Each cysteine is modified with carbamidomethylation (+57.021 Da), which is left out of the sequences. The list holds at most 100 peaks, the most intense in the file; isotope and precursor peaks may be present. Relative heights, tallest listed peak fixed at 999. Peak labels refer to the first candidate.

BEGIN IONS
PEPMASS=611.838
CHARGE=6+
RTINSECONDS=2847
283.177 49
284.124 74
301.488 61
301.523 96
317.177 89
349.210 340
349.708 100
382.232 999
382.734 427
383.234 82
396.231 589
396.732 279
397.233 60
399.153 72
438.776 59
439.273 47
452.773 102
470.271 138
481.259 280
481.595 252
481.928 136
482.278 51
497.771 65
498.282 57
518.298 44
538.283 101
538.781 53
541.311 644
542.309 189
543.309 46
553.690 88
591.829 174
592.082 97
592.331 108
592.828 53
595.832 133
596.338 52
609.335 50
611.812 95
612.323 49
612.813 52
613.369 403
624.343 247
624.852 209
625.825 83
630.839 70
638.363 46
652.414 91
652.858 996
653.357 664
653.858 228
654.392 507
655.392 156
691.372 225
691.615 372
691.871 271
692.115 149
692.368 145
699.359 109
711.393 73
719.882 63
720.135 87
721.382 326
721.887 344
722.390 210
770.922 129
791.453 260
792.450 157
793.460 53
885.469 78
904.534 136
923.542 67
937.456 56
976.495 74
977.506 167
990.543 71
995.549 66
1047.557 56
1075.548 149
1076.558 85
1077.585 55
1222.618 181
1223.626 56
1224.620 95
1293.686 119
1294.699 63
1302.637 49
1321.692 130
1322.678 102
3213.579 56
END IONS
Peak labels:
y4: 470.271
y6++ +AR: 349.210
y9++ +PAE: 497.771
y11++ +PV: 595.832
y12++ +G: 624.343
y13++ +G: 652.858
y14++ +H: 721.382
y14+++: 481.259
y15++ +V: 770.922
b5: 541.311
b6 +L: 654.392
b7 +H: 791.453
b7++: 396.231
b8 +L: 904.534
b8++: 452.773
b15+++: 538.283
b29+++: 990.543
y5-NH3: 609.335
y9-NH3: 977.506
y17-NH3++: 885.469
b14-H2O++: 719.882
int. PDA: 284.124
int. PDAD: 399.153
int. PAVVFV: 613.369
y6++ isotope: 349.708
b7++ isotope: 396.732
b7++ 2nd isotope: 397.233
y14+++ isotope: 481.595
y14+++ 2nd isotope: 481.928
b5 isotope: 542.309
b5 2nd isotope: 543.309
y11++ isotope: 596.338
y13++ isotope: 653.357
y13++ 2nd isotope: 653.858
b6 isotope: 655.392
y14++ isotope: 721.887
y14++ 2nd isotope: 722.390
b7 isotope: 792.450
b7 2nd isotope: 793.460
Potential peptides: {"VGRIDLHLPDADGPRPAVVFVHGGPVPAEARPTPR": "probable"}
Chemical formula: C164H261N51O45 | Calculated mass: 3664.9703 Da | Matched intensity: 59% | Bond coverage: 13 of 34 | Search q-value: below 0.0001

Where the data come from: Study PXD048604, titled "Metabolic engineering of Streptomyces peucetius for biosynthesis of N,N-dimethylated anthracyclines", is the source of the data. The sample under study is from Streptomyces peucetius subsp. caesius. Enzymatic digestion was performed using trypsin. Instrument = Q Exactive HF; fragmentation = HCD.